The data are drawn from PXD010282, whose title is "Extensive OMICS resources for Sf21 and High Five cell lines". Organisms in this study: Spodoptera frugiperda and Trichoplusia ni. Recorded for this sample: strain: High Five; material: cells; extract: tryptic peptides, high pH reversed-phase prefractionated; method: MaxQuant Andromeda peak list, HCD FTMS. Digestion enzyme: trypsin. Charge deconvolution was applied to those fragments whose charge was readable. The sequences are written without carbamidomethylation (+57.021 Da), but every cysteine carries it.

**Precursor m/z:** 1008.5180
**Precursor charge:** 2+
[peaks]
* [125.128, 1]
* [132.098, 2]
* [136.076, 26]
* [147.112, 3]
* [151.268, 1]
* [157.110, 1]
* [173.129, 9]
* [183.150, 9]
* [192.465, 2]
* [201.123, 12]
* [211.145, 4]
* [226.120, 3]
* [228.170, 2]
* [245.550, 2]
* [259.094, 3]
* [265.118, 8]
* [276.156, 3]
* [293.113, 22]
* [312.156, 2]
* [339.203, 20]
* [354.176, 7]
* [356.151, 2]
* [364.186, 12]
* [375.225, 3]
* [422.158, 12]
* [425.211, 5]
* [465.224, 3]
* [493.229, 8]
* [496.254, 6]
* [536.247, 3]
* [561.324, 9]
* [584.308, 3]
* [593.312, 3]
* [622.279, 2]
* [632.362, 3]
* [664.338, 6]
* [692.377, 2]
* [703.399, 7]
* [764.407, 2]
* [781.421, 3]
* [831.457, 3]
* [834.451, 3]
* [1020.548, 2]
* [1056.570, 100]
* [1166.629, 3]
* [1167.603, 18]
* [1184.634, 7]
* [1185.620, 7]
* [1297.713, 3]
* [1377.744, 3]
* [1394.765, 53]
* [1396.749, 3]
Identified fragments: y1 at 147.11; y2 at 276.16; y3 at 375.23; y5 at 561.32; y6 at 632.36; y7 at 703.40; y8 at 831.46; y10 at 1056.57; y11 at 1184.63; y12 at 1297.71; y13 at 1394.77; b2 at 201.12; b3 at 364.19; b4 at 493.23; b5 at 622.28; y11-NH3 at 1167.60; y11-NH3^2 at 584.31; y13-NH3 at 1377.74; a2 at 173.13; int(PI-CO) at 183.15; int(PI) at 211.15; int(QP) at 226.12; int(EE) at 259.09; int(YE-CO) at 265.12; int(YE) at 293.11; int(PIQ) at 339.20; int(QPQ) at 354.18; int(YEE) at 422.16; int(PQQAA) at 496.25; int(PIQPQQ) at 692.38; Imm-Y at 136.08
Possible sequences:
#1 SLYEEPIQPQQAASVVEK 99%
Modifications: none
Chemical formula: C89H142N22O31
Calculated monoisotopic mass: 2015.0211 Da
Precursor mass error: +0.2 ppm
Matched intensity: 87%
Backbone bonds with an ion: 14 of 17
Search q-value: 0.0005
Measured neutral mass: 2015.021 Da
Peptide ends: one end was not made by the enzyme
Residues the ladder does not order: S1-L2, P9-Q10, S14-V15